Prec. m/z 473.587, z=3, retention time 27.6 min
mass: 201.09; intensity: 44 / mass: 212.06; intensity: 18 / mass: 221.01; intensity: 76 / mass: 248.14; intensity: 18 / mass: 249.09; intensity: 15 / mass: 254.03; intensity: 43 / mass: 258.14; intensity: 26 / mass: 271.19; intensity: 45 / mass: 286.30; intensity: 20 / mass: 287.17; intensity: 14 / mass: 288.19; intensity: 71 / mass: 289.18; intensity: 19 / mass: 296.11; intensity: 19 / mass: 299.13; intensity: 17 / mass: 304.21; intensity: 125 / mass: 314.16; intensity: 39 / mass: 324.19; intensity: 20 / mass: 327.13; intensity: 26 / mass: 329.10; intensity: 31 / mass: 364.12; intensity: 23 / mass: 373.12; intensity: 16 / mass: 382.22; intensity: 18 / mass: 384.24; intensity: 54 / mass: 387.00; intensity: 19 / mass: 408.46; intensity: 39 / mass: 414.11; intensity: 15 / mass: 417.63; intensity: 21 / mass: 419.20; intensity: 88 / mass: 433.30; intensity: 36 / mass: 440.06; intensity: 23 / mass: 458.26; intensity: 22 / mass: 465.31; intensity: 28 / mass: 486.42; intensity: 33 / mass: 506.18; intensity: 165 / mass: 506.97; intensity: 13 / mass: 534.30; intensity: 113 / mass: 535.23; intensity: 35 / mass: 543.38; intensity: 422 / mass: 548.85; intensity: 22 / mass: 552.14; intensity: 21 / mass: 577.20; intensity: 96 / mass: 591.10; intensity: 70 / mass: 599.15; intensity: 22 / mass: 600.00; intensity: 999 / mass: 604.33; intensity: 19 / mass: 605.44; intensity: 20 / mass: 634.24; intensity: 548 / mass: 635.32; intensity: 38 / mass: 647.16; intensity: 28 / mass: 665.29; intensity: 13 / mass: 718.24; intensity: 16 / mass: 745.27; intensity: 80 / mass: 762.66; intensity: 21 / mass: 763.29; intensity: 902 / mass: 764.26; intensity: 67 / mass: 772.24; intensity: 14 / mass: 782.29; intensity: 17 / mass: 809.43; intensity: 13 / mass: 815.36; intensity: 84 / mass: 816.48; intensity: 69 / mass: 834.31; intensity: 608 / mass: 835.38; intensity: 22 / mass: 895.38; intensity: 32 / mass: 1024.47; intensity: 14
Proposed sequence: GYLNRPALTEER (99%)
Formula: C61H99N19O20; Backbone bonds with an ion: 7 of 11; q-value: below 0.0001; Measured neutral mass: 1417.739 Da; Residues whose order the peaks leave open: G1-Y2, P6-L8, E11-R12
Marked peaks: [(304.21, "y2"), (433.30, "y3"), (534.30, "y4"), (815.36, "y7"), (408.46, "y7^2"), (486.42, "y8^2"), (543.38, "y9^2"), (600.00, "y10^2"), (221.01, "b2"), (535.23, "y4 isotope")]

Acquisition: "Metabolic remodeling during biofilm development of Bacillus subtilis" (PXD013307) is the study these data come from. In terms of species, the sample is from Bacillus subtilis subsp. subtilis NCIB 3610 = ATCC 6051 = DSM 10. Sample conditions: strain: NCIB 3610; material: pellicle biofilm cells; time: 32 h. Proteolysis: trypsin. Fragmentation was done with HCD. Low-resolution MS/MS; allow 0.5 m/z on fragment masses.